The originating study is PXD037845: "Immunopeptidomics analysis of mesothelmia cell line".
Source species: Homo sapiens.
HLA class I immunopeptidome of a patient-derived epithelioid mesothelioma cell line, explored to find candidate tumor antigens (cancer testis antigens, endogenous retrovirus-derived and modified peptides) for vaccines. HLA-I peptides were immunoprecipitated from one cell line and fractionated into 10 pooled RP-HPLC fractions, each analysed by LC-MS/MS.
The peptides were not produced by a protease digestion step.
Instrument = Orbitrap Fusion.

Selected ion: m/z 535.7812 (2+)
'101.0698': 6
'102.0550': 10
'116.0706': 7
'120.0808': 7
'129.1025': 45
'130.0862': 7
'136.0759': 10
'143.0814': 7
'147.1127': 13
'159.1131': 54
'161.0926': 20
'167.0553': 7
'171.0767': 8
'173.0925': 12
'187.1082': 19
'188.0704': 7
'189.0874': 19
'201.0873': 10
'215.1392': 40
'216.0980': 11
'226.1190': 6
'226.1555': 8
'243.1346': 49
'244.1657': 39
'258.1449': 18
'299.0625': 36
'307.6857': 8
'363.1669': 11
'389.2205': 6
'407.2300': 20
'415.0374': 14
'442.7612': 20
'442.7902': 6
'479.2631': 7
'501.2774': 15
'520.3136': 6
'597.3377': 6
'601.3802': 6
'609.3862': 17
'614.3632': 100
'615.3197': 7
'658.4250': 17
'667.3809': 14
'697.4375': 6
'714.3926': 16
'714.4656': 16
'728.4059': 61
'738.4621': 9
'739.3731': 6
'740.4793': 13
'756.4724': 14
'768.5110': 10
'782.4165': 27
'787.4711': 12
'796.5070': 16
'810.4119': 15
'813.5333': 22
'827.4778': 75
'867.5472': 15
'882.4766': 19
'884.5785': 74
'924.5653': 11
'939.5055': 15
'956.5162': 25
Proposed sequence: TSSQFLYPK [90%]
Modifications: none | Elemental formula: C50H75N11O15 | Share of listed intensity explained: 20% | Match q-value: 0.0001 | Source protein: Transcription factor JunD (JUND, P17535) | Organism: Homo sapiens | Order taken from the database: T1-S2, S3-Q4
Fragment annotation: 147.1127 = y_1, 244.1657 = y_2, 407.2300 = y_3, 520.3136 = y_4, 667.3809 = y_5, 882.4766 = y_7, 189.0874 = b_2, 129.1025 = y_1-H2O, 130.0862 = y_1-NH3, 226.1555 = y_2-H2O, 389.2205 = y_3-H2O, 171.0767 = b_2-H2O, 161.0926 = a_2, 101.0698 = Imm-Q, 120.0808 = Imm-F, 136.0759 = Imm-Y
Probable co-eluting peptide: SVAVLRGIQK, charge 2, m/z 535.84; its peaks: 187.1082 = b_2, 258.1449 = b_3, 601.3802 = y_5, 714.4656 = y_6, 796.5070 = b_8, 813.5333 = y_7, 924.5653 = b_9